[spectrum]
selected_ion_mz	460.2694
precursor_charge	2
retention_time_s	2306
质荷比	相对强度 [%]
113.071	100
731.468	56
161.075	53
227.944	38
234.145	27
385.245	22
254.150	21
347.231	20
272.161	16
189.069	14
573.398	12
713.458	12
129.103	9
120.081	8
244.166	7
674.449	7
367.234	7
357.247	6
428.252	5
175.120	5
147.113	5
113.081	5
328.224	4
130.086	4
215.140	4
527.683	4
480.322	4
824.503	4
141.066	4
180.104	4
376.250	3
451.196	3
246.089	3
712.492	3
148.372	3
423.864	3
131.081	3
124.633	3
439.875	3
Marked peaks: y_1 +K (147.113), y_2 +S (234.145), y_3 +I (347.231), y_5 +LL (573.398), y_6 +T (674.449), y_7 +G (731.468), b_2 +GM (189.069), b_3 +G (246.089), y_1-18 (129.103), y_1-17 (130.086), y_7-18 (713.458), a_2 (161.075), internal TL (215.140), internal GTL-18 (254.150), internal GTL (272.161), internal TLL (328.224), internal GTLL (385.245)
Likeliest peptide: GMGTLLISK - firm
PTMs: none; Formula: C40H74N10O12S; Calculated mass: 918.5208 Da; Precursor mass error: +3.7 ppm; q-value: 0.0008; Residues the ladder does not order: G1-M2

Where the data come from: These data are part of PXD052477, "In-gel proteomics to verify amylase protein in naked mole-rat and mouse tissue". Species in the dataset: Mus musculus and Heterocephalus glaber. Enzyme: trypsin. Acquisition: HCD on Orbitrap Exploris 480.